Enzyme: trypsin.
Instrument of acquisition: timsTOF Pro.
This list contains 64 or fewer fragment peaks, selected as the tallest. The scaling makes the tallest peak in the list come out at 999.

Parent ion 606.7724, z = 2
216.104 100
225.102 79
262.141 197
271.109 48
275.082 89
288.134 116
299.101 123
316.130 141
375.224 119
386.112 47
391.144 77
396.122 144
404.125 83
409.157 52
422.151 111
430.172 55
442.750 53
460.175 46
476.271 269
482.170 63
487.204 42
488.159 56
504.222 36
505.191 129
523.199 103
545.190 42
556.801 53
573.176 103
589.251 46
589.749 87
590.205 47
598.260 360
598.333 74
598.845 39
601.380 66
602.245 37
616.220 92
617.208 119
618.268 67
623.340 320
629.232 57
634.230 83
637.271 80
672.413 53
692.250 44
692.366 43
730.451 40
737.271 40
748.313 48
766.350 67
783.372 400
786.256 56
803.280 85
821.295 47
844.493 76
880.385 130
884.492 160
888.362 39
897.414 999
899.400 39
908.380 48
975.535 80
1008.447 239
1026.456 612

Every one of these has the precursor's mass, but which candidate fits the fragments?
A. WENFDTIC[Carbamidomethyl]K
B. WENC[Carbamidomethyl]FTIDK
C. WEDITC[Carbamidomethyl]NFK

The answer is B. Matched b and y ions per candidate: 5 for A, 11 for B and 3 for C.

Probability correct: 0.99
Matched peaks:
| m/z | ion |
|---|---|
| 262.141 | y2 |
| 275.082 | internal-NC[Carbamidomethyl] |
| 288.134 | a2 |
| 316.130 | b2 |
| 375.224 | y3 |
| 386.112 | internal-ENC[Carbamidomethyl]-H2O |
| 391.144 | internal-C[Carbamidomethyl]FT-H2O |
| 404.125 | internal-ENC[Carbamidomethyl] |
| 409.157 | internal-C[Carbamidomethyl]FT |
| 422.151 | internal-NC[Carbamidomethyl]F |
| 430.172 | b3 |
| 476.271 | y4 |
| 523.199 | internal-NC[Carbamidomethyl]FT |
| 573.176 | b4-NH3 |
| 590.205 | b4 |
| 598.260 | p-NH3++ |
| 623.340 | y5 |
| 737.271 | b5 |
| 766.350 | y6-NH3 |
| 783.372 | y6 |
| 821.295 | b6-NH3 |
| 880.385 | y7-NH3 |
| 897.414 | y7 |
| 1008.447 | y8-H2O |
| 1026.456 | y8 |